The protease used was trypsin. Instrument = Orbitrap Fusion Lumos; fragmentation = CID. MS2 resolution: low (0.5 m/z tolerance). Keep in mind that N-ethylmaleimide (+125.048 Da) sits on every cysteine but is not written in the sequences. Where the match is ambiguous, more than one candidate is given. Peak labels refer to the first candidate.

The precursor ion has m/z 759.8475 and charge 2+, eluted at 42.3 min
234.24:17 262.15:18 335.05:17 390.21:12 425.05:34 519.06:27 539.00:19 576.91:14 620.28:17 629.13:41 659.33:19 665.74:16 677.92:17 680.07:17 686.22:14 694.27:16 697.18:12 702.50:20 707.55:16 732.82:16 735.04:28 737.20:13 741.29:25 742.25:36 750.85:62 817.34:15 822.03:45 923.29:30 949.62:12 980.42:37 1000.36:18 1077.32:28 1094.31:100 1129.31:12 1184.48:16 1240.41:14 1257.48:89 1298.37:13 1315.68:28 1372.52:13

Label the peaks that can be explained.
1094.31 y11
1257.48 y12
750.85 parent-H2O(2+)
822.03 y8
629.13 y12(2+)
980.42 y10
425.05 b3
923.29 y9
735.04 y7
1077.32 y11-NH3
539.00 b4
262.15 b2
335.05 y3
680.07 b6-NH3
620.28 y12-H2O(2+)
1184.48 b11
1240.41 y12-NH3
1298.37 b12-NH3
1372.52 b13
697.18 b6

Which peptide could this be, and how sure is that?
NFYNGTSGTELMGK
P(correct): 0.99
Alternative assignments: none found

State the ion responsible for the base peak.
m/z 1094.31 = y11; the last 11 residues (NGTSGTELMGK), charge 1+.

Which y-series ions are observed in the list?
y3, y7, y8, y9, y10, y11 and y12.

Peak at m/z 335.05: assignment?
That's y3 at m/z 335.05, in other words the last 3 residues (MGK), charge 1+.

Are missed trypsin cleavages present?
It has none.